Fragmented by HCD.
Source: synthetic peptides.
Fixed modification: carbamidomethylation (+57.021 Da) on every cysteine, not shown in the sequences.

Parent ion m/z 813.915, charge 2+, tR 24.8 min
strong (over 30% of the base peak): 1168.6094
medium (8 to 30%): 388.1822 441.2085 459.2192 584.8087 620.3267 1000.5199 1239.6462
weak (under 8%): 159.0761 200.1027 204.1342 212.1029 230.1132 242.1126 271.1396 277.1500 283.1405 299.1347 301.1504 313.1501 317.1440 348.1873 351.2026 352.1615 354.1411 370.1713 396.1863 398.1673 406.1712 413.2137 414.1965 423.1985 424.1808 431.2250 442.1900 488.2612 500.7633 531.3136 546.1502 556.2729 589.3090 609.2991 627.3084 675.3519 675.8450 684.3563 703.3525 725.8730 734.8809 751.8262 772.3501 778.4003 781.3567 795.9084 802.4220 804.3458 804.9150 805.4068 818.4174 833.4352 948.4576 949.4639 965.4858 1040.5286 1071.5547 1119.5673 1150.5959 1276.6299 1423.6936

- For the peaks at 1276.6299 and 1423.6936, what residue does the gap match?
  A gap of 147.0637 fits phenylalanine (F), residue mass 147.0684.

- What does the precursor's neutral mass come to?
  From (m/z − 1.00728) × 2 we get 1625.815 Da.

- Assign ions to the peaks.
  y2 = 204.1342, y3 = 351.2026, y4 = 488.2612, y5 = 589.3090, y6 = 703.3525, y7 = 802.4220, y9 = 1000.5199, y9^2 = 500.7633, y10 = 1071.5547, y11 = 1168.6094, y11^2 = 584.8087, y12 = 1239.6462, y12^2 = 620.3267, y13^2 = 684.3563, y14^2 = 734.8809, y15^2 = 778.4003, b2 = 159.0761, b4 = 388.1822, b5 = 459.2192, b6 = 556.2729, b7 = 627.3084, b13 = 1276.6299, b14 = 1423.6936, y11-18 = 1150.5959, y13-18^2 = 675.3519, y13-17^2 = 675.8450, y14-18^2 = 725.8730, b3-18 = 242.1126, b4-18 = 370.1713, b5-18 = 441.2085, b5-17 = 442.1900, b7-18 = 609.2991, a5 = 431.2250, p-18^2 = 804.9150, p-17^2 = 805.4068, QA internal = 200.1027, TQ-18 internal = 212.1029, TQ internal = 230.1132, TQA-18 internal = 283.1405, STQ-18 internal = 299.1347, TQA internal = 301.1504, STQ internal = 317.1440

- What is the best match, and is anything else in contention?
  ASTQAPAPTVNTHFGK
Probability correct: 99%

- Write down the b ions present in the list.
  b2, b4, b5, b6, b7, b13 and b14.

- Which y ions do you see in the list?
  y2, y3, y4, y5, y6, y7, y9, y10, y11, y12, y13, y14 and y15.

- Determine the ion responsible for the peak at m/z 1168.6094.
  m/z 1168.6094 is assigned as y11, that is, the last 11 residues (PAPTVNTHFGK), charge 1+.